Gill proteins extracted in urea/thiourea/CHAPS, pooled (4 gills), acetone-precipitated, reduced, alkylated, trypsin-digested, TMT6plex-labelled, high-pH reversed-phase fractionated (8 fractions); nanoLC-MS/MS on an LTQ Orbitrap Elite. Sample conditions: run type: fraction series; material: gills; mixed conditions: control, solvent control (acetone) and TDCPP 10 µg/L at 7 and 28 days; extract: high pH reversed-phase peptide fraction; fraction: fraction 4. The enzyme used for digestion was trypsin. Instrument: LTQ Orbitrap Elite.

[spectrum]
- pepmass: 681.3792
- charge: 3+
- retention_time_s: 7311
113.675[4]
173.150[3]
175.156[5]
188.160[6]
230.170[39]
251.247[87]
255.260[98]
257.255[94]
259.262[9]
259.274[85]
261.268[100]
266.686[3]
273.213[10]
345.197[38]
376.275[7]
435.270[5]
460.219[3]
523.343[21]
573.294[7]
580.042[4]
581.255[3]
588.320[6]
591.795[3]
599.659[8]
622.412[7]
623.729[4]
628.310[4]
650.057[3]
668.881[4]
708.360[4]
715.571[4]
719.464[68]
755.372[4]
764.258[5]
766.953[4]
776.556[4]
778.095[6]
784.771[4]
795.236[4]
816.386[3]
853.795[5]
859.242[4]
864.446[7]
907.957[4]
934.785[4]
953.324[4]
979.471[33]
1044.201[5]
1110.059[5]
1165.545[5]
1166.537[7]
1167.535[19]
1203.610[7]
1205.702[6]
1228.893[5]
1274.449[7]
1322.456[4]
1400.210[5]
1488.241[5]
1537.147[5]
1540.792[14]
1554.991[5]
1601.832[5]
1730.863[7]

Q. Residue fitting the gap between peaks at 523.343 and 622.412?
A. The gap equals 99.069 and corresponds to valine (V), which has a residue mass of 99.068.

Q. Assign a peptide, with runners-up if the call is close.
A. [TMT6plex]-DPMYK[TMT6plex]DDPVFK[TMT6plex] (0.99)

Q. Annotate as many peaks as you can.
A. cleaved tag (230.170); b1 (345.197); y1 (376.275); y2 (523.343); b3 (573.294); y3 (622.412); y4 (719.464)

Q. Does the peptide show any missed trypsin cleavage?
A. No cut occurred after K5, so the count is 1.

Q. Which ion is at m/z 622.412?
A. mz=622.412; ion=y3; description=the last 3 residues (VFK), charge 1+